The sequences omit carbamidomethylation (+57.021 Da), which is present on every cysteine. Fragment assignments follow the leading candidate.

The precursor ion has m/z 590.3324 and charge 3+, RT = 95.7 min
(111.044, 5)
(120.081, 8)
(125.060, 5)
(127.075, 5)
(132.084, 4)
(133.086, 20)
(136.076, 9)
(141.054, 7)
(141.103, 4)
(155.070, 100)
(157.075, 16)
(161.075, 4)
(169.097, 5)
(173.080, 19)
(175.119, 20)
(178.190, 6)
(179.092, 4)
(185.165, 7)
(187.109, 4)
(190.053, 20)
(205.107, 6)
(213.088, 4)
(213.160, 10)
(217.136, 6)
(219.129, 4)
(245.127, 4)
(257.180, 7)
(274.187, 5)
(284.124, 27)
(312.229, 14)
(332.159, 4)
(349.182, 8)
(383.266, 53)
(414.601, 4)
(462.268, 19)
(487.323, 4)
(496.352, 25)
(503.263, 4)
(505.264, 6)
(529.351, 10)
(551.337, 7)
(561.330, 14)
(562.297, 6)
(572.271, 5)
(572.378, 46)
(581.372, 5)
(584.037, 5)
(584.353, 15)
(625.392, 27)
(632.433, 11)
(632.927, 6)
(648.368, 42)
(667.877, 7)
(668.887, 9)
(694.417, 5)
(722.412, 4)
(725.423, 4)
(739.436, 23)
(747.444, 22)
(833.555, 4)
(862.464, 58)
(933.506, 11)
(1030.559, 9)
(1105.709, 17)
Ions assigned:
- y1 +R, 175.119
- y3 +SS, 349.182
- y4 +I, 462.268
- y6 +SV, 648.368
- y7 +V, 747.444
- y8 +D, 862.464
- y9 +A, 933.506
- y10 +P, 1030.559
- b2 +(me2)-AI, 213.160
- b3 +V, 312.229
- b4 +A, 383.266
- b5 +I, 496.352
- b6 +E, 625.392
- b7 +N, 739.436
- y2-NH3, 245.127
- y3-NH3, 332.159
- b7-NH3, 722.412
- a2, 185.165
- internal PA-CO, 141.103
- internal PA, 169.097
- internal VS, 187.109
- internal PAD, 284.124
Suggested sequence: (me2)-AIVAIENPADVSVISSR
Est. probability: 90%
Mods: dimethylation on the N-terminus
Chemical formula: C77H133N21O26
Precursor error: +1.3 ppm
Matched intensity: 47%
Bonds covered: 13 of 16
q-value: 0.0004
Source protein: Small ribosomal subunit protein uS2 (Rpsa, P14206)
Residues: 64-80
Species: Mus musculus
Residues the ladder does not order: A1-I2, S12-V13

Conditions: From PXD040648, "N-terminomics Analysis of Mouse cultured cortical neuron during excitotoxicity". Origin (species): Mus musculus. The sample: strain: C57BL/6; material: primary cortical neurons (embryonic, 7 days in vitro); medium: neurobasal medium with B27; extract: N-terminal peptide enrichment (TAILS); fraction: fraction 1. The protein sample was treated with trypsin for digestion. The instrument in this experiment was LTQ Orbitrap; ions were fragmented by HCD.